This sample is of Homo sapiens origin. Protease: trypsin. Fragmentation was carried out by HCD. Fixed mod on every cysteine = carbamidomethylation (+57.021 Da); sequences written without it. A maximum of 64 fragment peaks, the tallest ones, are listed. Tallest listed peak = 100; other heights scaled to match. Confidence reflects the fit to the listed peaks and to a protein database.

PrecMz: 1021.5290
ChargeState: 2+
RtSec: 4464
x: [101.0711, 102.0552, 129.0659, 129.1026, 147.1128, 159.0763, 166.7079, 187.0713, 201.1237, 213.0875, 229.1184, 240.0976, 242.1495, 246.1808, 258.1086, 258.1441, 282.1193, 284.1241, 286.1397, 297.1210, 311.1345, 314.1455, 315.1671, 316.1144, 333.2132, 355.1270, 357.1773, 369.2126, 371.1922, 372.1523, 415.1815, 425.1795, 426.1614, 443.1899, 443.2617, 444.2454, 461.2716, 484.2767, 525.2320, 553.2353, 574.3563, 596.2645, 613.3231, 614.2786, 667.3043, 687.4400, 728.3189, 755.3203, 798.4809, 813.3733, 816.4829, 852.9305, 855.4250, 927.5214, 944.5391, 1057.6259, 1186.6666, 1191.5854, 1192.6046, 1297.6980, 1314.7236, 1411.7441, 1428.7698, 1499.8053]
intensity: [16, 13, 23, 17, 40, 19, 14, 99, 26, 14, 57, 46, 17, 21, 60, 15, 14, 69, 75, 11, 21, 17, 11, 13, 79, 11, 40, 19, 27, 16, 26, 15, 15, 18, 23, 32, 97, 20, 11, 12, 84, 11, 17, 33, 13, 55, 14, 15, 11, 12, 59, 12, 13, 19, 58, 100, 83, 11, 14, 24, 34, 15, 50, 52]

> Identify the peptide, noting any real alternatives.
GQ[Deamidated]VEQANQELQELIQSVK (0.99)

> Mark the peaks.
1057.6259 y9, 187.0713 b2, 461.2716 y4, 574.3563 y5, 1186.6666 y10, 333.2132 y3, 286.1397 b3, 258.1086 int(EQ), 816.4829 y7, 944.5391 y8, 229.1184 int(Q[Deamidated]V), 687.4400 y6, 1499.8053 y13, 1428.7698 y12, 240.0976 int(EQ-18), 147.1128 y1, 357.1773 int(VEQ), 1314.7236 y11, 614.2786 b6, 444.2454 y4-17, 371.1922 int(QEL), 415.1815 b4, 201.1237 int(Q[Deamidated]V-28), 1297.6980 y11-17, 443.2617 y4-18, 246.1808 y2, 484.2767 int(LQEL), 927.5214 y8-17, 159.0763 a2, 443.1899 int(EQAN), 129.1026 y1-18, 314.1455 int(QAN), 242.1495 int(LQ), 101.0711 Q immonium, 372.1523 int(NQE), 1411.7441 y12-17, 258.1441 a3, 728.3189 b7, 102.0552 E immonium, 315.1671 int(QSV), 596.2645 b6-18, 525.2320 b5-18